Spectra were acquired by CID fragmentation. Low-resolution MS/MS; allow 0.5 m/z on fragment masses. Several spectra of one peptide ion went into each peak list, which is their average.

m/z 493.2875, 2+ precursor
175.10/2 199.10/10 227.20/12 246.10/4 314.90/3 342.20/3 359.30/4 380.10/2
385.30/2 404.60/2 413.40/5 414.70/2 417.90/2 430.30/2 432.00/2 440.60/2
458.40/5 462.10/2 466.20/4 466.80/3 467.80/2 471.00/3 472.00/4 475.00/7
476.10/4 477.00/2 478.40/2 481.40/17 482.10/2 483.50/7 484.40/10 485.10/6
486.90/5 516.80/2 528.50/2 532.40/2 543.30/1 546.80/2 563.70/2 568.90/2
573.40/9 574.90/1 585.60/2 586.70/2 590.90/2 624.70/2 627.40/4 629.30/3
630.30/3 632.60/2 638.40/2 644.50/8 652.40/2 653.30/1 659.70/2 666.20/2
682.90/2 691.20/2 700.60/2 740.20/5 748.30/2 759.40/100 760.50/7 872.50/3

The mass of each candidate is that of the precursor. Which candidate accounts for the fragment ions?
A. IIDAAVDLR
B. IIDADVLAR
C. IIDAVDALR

B; IIDADVLAR. Matches (b and y ions) = 10 for A, 15 for B and 11 for C.

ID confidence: 99%
Marked peaks:
a2	199.10
b2	227.20
y2	246.10
y3	359.30
a4	385.30
b4	413.40
y4	458.40
p-H2O²⁺	484.40
y5	573.40
y6	644.50
y7	759.40
y7 isotope	760.50
y8	872.50